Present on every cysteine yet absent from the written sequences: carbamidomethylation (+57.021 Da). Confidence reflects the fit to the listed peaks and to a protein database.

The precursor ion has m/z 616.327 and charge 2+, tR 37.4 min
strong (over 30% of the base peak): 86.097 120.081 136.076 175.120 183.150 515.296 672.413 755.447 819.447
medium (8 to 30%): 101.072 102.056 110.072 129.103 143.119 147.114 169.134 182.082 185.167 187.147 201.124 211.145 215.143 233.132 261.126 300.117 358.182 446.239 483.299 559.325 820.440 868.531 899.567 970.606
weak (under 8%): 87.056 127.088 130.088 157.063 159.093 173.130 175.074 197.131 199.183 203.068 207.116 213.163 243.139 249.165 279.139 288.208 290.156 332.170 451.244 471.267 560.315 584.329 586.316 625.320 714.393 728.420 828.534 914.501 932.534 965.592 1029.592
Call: SDPIM(+15.99)LLK(+27.99)DR (very likely)
Chemical formula: C52H90N14O18S; Calculated monoisotopic mass: 1230.6278 Da; Matched intensity: 45%; Backbone bonds with an ion: 7 of 9; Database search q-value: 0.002; From protein: Pyruvate dehydrogenase E1 component subunit alpha, somatic form, mitochondrial (PDHA1, P08559); Position in protein: 314-323; Measured neutral mass: 1230.639 Da; Order taken from the database: S1-D2, K8-D9
Fragment annotation:
| m/z | ion |
|---|---|
| 86.097 | immonium L/I |
| 175.074 | a2 |
| 175.120 | y1 |
| 203.068 | b2 |
| 300.117 | b3 |
| 358.182 | int. PIM(+15.99) |
| 446.239 | y3 |
| 471.267 | int. PIM(+15.99)L |
| 483.299 | y8-CH4SO^2 |
| 515.296 | y8^2 |
| 559.325 | y4 |
| 584.329 | parent-CH4SO^2 |
| 672.413 | y5 |
| 755.447 | y6-CH4SO |
| 819.447 | y6 |
| 868.531 | y7-CH4SO |
| 932.534 | y7 |
| 965.592 | y8-CH4SO |
| 1029.592 | y8 |

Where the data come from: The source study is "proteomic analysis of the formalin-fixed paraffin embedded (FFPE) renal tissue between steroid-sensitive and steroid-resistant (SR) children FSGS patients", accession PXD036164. Sample origin: Homo sapiens. Protease for the digest: trypsin. Note that the data were acquired on Q Exactive HF with HCD fragmentation.